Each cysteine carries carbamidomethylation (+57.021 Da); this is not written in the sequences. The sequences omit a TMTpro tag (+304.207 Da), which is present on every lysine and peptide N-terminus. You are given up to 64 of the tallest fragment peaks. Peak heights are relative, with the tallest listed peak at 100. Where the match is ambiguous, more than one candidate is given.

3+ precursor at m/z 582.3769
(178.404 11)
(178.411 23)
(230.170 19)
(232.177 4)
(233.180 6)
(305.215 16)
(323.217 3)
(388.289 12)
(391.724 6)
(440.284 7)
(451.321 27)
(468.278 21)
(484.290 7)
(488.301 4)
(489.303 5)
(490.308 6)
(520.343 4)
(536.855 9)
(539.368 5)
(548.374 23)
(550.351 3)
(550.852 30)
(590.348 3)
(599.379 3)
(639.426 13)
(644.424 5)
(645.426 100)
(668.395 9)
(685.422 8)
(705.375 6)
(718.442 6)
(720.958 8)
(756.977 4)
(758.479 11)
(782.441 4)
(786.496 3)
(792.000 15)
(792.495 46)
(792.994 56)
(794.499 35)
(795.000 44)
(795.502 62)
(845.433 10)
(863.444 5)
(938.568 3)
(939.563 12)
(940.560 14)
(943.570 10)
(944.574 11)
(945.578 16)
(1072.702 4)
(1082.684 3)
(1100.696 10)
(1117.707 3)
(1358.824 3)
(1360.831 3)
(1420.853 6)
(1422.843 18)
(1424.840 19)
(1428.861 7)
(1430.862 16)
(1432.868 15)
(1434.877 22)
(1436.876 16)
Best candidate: YLSKPPK (0.99)
Elemental formula: C64[13C]21H140N12[15N]6O19; Calculated monoisotopic mass: 1744.1069 Da; From protein: Disco-interacting protein 2 homolog B (DIP2B, Q9P265); Protein positions: 494-500; Neutral mass: 1744.109 Da
Ion assignments: 451.321 [y1 +K], 548.374 [y2 +P], 645.426 [y3 +P], 323.217 [y3++], 539.368 [y4++ +K], 639.426 [y6++ +LS], 468.278 [b1 +Y], 668.395 [b3 +LS], 1100.696 [b4 +K], 550.852 [b4++], 599.379 [b5++ +P], 1082.684 [b4-H2O], 440.284 [a1], 1072.702 [a4], 305.215 [intact tag]
Probable second peptide in the scan: GDLDASVPSM(ox)K (3+), giving 590.348 [b3], 705.375 [b4], 782.441 [y4], 863.444 [b6]

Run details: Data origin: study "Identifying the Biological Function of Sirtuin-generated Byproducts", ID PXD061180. Derived from Homo sapiens. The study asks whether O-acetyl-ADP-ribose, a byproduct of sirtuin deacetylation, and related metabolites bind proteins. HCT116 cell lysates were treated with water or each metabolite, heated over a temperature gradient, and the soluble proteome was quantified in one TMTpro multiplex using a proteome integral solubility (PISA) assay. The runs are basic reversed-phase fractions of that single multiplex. Conditions of this sample: strain: HCT116; material: cell lysate; extract: soluble fraction after 48-58 °C heat gradient; multiplexed treatments: water control, O-acetyl-ADP-ribose, ADP-ribose, nicotinamide, NAD, AMP (1 mM each). The proteins underwent trypsin digestion. MS2 spectra: HCD, acquired on Orbitrap Fusion Lumos.